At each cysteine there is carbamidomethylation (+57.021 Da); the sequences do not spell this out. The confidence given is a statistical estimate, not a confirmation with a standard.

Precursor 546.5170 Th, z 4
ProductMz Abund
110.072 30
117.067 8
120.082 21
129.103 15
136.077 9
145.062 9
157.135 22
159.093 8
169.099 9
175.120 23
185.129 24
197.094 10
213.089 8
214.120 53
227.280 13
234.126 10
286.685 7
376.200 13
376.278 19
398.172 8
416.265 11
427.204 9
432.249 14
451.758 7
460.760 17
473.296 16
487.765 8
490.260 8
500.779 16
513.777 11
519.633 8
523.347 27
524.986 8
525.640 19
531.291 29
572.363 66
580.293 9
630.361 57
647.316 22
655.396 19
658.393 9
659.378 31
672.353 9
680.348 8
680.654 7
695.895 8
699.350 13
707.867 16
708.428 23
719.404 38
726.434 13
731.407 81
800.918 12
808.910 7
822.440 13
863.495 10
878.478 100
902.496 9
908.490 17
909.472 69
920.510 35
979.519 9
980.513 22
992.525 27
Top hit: SGVSDHWALDDHHALH[Oxidation]LTR
Assignment confidence: 0.70
Other candidates: none of these (prob. 0.30)
Fragment ions: 110.072 [H immonium]; 708.428 [y6-H2O]; 175.120 [y1]; 647.316 [y16^3]; 655.396 [y5]; 707.867 [y12^2]; 500.779 [y8^2]; 432.249 [y7^2]; 726.434 [y6]; 699.350 [y18^3]; 800.918 [y13^2]; 863.495 [y7]; 672.353 [y11^2]; 145.062 [b2]; 159.093 [W immonium]; 680.348 [y17^3]; 117.067 [a2]

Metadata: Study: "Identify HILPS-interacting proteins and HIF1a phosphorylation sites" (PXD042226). The biological material was derived from Homo sapiens. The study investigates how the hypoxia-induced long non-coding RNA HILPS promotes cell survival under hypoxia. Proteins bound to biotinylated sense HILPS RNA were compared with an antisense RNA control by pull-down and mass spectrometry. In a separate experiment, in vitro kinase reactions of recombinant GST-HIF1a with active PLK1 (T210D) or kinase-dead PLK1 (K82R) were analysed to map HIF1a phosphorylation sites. Sample details: material: RNA pull-down eluate; treatment: bait: biotinylated antisense HILPS RNA (control). Digest: trypsin. Tandem mass spectra were obtained on Q Exactive by means of HCD fragmentation.